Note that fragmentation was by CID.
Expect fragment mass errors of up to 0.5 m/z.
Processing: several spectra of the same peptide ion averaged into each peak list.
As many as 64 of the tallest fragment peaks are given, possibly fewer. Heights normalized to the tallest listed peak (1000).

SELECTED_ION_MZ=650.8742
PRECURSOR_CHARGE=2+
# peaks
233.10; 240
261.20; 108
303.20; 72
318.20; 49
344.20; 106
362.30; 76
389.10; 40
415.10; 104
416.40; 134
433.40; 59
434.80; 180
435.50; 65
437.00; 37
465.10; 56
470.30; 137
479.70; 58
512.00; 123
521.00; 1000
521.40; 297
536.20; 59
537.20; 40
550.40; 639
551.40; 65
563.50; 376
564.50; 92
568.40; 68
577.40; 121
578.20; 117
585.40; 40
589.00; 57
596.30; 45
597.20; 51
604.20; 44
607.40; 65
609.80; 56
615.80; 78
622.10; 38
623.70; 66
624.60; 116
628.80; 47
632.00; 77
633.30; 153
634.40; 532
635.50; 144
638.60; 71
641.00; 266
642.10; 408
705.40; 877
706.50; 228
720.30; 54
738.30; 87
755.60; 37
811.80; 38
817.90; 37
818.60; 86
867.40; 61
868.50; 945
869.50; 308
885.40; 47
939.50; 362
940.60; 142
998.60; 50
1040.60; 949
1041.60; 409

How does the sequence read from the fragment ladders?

The neutral mass calculated from the precursor m/z 650.8742 and charge 2+ is 1299.734 Da.

Take water plus a proton (19.018) as the start and read the y series from the C-terminus:
y2 303.20: +284.18 = a gap (could be F + H, or H + M(+15.99), or K/Q + R, in either order)
y3 416.40: +113.20 = L/I
y4 563.50: +147.10 = F
y5 634.40: +70.90 = A
y6 705.40: +71.00 = A
y7 868.50: +163.10 = Y
y8 939.50: +71.00 = A
y9 1040.60: +101.10 = T
How far from the last y ion to MH+? 260.14 = a gap (could be E + M, or F + L/I, or L/I + M(+15.99), or P + Y, in either order)

b series (read from the N-terminus; start 1.007, a proton):
b2 261.20: +260.19 = a gap (could be E + M, or F + L/I, or L/I + M(+15.99), or P + Y, in either order)
b3 362.30: +101.10 = T
b(n) 596.30: +234.00 = residues left unassigned
b(n) 738.30: +142.00 = maybe A + A
b(n) 885.40: +147.10 = F
b(n) 998.60: +113.20 = L/I
From the end of the b ladder to the whole peptide (MH+, less water): 284.13 = a gap (could be F + H, or H + M(+15.99), or K/Q + R, in either order)

Together the steps give [260.19 Da]TAYAAFL[284.18 Da], with each open stretch written as its mass. Leu and Ile weigh the same, so both are written L.

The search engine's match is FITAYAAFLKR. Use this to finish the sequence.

FI accounts for the 260.19 gap (calc. 260.152).
KR accounts for the 284.18 gap (calc. 284.196).
The peptide's calculated mass is 1299.734 Da.

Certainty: 0.99
Fragment annotation: 303.20 (y2) | 416.40 (y3) | 563.50 (y4) | 634.40 (y5) | 705.40 (y6) | 868.50 (y7) | 434.80 (y7^2+) | 939.50 (y8) | 470.30 (y8^2+) | 1040.60 (y9) | 521.00 (y9^2+) | 577.40 (y10^2+) | 261.20 (b2) | 362.30 (b3) | 596.30 (b5) | 738.30 (b7) | 885.40 (b8) | 998.60 (b9) | 512.00 (y9-H2O^2+) | 344.20 (b3-H2O) | 415.10 (b4-H2O) | 720.30 (b7-H2O) | 867.40 (b8-H2O) | 233.10 (a2) | 642.10 (prec-H2O^2+) | 564.50 (y4 isotope) | 635.50 (y5 isotope) | 706.50 (y6 isotope) | 869.50 (y7 isotope) | 940.60 (y8 isotope) | 1041.60 (y9 isotope)